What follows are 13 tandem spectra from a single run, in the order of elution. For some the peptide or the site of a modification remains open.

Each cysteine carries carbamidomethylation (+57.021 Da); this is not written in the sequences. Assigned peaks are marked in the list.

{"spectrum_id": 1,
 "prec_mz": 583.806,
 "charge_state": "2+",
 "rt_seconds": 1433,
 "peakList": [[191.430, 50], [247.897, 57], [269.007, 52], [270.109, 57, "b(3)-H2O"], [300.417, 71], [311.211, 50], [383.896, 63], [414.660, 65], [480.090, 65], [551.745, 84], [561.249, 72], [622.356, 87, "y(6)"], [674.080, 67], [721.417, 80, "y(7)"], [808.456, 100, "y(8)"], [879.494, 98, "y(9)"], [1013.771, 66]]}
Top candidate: ASEASVSPPPPK [fairly confident, 90%]

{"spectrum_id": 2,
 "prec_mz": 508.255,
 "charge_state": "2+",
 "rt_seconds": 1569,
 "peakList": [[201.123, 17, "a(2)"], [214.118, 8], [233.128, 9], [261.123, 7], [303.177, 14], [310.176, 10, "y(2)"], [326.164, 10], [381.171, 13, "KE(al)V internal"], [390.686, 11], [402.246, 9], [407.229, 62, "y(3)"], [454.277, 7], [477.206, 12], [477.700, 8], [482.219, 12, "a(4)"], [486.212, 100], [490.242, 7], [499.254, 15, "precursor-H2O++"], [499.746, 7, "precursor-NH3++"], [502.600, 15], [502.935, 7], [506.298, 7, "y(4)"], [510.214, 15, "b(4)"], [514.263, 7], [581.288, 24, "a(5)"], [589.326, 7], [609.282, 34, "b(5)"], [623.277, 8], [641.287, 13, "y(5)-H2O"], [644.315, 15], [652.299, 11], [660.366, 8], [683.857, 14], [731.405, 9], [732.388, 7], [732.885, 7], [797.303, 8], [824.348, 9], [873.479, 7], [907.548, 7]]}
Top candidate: DIKEVPYK plus an aluminium ion in place of three protons (+23.958 Da), site not determined [tentative, 40%]

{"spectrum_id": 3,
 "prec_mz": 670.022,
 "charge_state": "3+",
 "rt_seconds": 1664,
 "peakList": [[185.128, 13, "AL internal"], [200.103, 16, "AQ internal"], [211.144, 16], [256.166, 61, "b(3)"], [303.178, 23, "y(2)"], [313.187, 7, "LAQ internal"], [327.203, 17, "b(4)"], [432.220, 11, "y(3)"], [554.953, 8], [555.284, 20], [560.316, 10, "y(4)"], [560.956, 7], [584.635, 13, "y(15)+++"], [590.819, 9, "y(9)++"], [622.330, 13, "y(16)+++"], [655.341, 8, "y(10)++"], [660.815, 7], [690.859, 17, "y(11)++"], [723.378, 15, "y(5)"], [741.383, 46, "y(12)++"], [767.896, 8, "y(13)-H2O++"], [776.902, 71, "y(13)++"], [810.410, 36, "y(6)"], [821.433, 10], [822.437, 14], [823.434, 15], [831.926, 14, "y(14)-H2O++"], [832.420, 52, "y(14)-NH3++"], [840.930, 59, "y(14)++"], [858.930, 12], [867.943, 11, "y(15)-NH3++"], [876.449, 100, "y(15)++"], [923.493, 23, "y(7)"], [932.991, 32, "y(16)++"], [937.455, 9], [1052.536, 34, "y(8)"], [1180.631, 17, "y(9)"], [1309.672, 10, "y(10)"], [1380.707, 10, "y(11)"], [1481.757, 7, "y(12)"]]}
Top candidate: AALAQATAEKELSYKEQR with an M+1 precursor [confident, 99%]

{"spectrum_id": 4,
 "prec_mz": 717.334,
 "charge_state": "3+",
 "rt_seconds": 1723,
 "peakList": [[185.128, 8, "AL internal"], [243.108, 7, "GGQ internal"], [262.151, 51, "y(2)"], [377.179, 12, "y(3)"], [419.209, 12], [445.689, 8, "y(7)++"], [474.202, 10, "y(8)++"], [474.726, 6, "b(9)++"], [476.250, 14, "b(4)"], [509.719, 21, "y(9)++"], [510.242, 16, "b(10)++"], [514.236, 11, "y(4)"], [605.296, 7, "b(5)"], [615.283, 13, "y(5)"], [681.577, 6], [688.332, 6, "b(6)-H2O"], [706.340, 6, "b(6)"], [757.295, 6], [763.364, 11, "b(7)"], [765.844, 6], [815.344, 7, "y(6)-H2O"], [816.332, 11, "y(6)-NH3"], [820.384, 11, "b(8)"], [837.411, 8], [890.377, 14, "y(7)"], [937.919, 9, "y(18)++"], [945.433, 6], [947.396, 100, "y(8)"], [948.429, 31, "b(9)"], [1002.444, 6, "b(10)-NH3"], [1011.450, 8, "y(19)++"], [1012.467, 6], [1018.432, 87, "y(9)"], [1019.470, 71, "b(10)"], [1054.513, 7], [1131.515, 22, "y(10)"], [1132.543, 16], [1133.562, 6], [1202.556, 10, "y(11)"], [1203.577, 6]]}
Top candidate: KFAEETGGQALAGGW(diox)THDSR [fairly confident, 90%]

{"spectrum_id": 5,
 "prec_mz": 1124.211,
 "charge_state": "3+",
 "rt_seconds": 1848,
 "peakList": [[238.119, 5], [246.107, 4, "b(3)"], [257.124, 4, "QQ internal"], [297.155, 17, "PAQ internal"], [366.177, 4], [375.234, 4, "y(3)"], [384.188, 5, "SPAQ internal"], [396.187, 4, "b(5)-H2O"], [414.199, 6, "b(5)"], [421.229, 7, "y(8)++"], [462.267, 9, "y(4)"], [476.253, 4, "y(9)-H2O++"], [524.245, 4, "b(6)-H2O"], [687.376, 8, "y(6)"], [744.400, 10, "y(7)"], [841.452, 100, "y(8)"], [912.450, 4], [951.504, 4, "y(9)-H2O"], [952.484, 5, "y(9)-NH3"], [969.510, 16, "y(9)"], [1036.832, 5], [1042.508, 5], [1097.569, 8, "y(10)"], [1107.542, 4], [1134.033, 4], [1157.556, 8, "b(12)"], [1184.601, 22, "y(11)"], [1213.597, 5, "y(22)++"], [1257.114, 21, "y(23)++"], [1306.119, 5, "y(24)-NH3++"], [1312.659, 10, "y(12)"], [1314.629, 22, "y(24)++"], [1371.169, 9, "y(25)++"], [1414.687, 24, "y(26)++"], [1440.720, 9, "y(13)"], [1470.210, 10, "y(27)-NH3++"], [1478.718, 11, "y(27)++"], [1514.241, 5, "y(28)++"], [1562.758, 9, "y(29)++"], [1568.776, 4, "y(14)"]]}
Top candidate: TGSPAQSIDSGRPSFGQQQQQSQQPGPQSSLR with an M+1 precursor [confident, 99%]

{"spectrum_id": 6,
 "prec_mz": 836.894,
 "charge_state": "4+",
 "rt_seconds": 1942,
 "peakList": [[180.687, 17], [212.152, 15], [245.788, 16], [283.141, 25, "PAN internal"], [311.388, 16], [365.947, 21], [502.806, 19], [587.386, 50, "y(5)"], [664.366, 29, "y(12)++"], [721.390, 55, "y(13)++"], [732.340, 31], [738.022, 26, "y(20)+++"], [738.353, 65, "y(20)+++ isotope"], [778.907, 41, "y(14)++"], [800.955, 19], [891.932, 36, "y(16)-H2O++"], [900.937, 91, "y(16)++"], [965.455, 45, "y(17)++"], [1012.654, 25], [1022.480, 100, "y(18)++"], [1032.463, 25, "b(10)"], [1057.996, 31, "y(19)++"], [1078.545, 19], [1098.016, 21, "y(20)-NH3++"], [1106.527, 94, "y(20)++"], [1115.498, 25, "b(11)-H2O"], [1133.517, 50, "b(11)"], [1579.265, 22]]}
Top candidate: MKELGAN(deam)GTETPANEEDDNASVDRPDTVVIR [fairly confident, 90%]

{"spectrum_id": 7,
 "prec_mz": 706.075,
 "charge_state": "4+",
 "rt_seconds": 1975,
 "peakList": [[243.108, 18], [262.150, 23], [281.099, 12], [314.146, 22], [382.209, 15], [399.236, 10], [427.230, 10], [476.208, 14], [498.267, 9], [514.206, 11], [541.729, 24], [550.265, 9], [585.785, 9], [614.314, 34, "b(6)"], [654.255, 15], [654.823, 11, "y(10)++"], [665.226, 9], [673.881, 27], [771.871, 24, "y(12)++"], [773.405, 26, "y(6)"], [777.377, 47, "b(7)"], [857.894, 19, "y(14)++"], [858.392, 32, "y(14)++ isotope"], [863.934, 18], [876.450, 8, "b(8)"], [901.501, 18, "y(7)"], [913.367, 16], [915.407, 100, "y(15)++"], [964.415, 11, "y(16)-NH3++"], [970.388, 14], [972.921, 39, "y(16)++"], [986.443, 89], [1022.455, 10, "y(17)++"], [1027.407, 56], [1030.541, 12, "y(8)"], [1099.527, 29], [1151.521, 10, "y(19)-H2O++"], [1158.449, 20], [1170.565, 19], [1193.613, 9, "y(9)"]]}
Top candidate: KAEGDLYVDDGDSFDYEKGQYIHR with an M+1 precursor [fairly confident, 90%]

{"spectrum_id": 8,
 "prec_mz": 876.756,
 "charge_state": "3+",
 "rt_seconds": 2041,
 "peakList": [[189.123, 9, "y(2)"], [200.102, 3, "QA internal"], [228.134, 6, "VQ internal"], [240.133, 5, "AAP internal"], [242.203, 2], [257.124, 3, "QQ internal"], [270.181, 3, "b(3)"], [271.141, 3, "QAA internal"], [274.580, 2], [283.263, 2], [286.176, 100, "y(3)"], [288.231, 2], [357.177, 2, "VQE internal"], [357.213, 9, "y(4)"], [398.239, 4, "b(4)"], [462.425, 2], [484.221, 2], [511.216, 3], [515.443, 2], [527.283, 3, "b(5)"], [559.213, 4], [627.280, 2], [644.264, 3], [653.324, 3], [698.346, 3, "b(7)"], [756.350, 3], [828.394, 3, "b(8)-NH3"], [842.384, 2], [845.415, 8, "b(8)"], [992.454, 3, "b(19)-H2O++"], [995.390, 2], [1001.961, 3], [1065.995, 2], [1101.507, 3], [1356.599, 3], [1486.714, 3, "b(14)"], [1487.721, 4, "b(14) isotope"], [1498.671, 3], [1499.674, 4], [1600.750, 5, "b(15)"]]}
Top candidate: VAVQEGNFPEKDTANN(deam)GTQQAAAPAV [leaning, 75%]

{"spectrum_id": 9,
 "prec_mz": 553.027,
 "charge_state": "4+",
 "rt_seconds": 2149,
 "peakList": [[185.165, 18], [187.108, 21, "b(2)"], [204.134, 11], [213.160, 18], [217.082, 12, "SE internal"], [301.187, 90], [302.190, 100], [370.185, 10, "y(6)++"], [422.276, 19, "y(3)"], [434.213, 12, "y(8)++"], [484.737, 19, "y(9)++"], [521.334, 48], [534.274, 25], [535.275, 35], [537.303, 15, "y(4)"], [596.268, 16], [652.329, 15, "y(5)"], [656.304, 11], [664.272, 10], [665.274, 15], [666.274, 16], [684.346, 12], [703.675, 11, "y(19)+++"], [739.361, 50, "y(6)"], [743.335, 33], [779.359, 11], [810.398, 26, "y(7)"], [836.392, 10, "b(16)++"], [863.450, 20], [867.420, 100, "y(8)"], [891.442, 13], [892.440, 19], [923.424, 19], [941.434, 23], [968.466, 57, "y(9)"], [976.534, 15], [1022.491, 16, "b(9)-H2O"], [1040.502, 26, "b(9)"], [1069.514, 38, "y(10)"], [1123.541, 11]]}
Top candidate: VSEELHFPTVTTGASDDFKK with an M+1 precursor [confident, 99%]

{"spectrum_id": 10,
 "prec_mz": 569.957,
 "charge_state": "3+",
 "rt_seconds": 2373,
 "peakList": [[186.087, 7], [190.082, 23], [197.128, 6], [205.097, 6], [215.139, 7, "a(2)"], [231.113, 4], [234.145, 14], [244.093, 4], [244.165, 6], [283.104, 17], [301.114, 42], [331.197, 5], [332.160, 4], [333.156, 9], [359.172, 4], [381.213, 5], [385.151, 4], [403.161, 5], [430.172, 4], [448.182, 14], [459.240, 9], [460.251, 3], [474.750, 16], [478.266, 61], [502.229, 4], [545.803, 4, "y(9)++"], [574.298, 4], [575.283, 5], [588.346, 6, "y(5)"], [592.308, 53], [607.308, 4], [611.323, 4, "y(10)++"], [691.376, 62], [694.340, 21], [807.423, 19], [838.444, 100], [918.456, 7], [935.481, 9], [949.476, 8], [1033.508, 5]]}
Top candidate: EIDQMFNQIGIKDR with an M+1 precursor [tentative, 60%]

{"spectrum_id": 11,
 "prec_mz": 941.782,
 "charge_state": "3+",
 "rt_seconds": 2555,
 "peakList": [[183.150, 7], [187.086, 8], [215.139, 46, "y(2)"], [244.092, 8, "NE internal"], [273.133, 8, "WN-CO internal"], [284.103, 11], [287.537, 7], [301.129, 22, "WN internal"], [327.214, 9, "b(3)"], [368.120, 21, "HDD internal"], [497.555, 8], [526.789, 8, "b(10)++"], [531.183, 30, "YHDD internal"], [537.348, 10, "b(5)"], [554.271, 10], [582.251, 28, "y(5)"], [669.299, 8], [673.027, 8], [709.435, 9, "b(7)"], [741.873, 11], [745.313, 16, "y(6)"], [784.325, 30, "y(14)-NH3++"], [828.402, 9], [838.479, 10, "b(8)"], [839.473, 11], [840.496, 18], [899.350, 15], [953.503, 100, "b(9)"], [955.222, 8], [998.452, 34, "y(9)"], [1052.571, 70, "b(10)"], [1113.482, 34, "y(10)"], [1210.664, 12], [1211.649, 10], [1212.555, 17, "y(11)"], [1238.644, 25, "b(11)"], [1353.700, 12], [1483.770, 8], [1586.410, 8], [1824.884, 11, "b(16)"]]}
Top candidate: IGRPITAEDVWNEEVDGPVYHDDPV with an M+1 precursor [confident, 99%]

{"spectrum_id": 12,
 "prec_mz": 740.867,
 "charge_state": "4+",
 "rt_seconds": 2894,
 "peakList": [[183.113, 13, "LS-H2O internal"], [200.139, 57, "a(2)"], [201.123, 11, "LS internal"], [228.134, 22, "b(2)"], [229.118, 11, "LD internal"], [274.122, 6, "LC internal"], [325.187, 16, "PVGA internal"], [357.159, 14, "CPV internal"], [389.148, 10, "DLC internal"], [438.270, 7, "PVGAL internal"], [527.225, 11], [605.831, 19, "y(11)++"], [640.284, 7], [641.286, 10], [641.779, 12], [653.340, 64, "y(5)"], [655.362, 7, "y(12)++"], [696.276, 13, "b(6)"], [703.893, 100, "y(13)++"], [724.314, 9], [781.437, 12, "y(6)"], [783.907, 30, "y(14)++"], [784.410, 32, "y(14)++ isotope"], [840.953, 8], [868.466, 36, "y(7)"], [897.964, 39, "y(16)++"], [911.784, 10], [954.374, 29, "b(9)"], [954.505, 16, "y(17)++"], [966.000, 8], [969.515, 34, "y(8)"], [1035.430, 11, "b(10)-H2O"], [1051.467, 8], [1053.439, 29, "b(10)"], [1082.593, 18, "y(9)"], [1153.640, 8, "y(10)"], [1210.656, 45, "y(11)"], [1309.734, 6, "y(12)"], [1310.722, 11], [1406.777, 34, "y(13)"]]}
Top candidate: NLDSELSGNVIDLCPVGALTSKPYAFR + an aluminium ion in place of three protons (+23.958 Da) (site open) [fairly confident, 90%]

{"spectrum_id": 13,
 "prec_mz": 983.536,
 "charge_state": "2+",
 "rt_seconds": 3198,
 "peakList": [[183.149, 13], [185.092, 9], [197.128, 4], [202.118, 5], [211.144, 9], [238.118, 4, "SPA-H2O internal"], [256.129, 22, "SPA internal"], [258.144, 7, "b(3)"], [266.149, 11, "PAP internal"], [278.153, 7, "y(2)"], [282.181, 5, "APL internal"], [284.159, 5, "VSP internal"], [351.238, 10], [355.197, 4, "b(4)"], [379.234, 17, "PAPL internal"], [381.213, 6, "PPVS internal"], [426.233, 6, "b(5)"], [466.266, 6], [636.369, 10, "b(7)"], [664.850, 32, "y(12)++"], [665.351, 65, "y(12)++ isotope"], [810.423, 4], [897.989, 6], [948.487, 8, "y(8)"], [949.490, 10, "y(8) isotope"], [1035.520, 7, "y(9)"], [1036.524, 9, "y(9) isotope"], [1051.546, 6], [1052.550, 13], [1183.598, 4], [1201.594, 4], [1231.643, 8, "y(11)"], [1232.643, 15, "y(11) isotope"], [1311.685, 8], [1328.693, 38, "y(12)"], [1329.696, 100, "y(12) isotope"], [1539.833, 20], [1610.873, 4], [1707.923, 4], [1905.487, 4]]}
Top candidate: AVSPAPLPPVSPMSLLEMK with an M+2 precursor [fairly confident, 90%]

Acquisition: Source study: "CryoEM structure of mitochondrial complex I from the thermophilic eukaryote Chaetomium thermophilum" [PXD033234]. The sample is from Thermochaetoides thermophila. Experimental condition: material: purified mitochondrial complex I. The digestion used trypsin. The mass spectrometer used was Orbitrap Fusion Lumos, with HCD as the fragmentation method.